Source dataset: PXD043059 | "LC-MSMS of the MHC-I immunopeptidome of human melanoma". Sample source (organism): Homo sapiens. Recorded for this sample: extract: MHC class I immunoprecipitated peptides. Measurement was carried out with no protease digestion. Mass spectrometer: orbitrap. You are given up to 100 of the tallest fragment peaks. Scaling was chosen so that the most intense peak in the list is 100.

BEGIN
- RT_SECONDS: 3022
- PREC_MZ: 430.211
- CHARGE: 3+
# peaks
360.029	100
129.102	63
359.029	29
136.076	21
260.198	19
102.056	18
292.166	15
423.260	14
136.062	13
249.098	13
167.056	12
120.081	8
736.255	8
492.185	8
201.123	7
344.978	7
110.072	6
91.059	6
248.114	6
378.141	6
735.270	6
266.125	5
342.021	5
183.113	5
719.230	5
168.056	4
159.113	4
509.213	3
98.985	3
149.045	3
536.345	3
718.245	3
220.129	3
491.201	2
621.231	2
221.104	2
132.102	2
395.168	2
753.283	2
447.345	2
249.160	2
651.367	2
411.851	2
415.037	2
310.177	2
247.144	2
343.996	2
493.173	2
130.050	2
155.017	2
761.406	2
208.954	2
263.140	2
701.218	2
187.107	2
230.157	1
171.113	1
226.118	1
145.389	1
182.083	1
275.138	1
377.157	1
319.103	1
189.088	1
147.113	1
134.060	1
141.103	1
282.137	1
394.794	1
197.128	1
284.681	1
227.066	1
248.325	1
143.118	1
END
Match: QHENEDIYKL, 99%
Molecular formula: C56H85N15O20
Explained peaks:
ion	m/z
E immonium	102.056
H immonium	110.072
y1	132.102
Y immonium	136.076
b2-H2O	248.114
b2-NH3	249.098
y2	260.198
b2	266.125
b3-H2O	377.157
b3-NH3	378.141
b3	395.168
y3	423.260
b4-H2O	491.201
b4-NH3	492.185
b4	509.213
y4	536.345
b5-NH3	621.231
y5	651.367
b6-H2O	735.270
b6-NH3	736.255
b6	753.283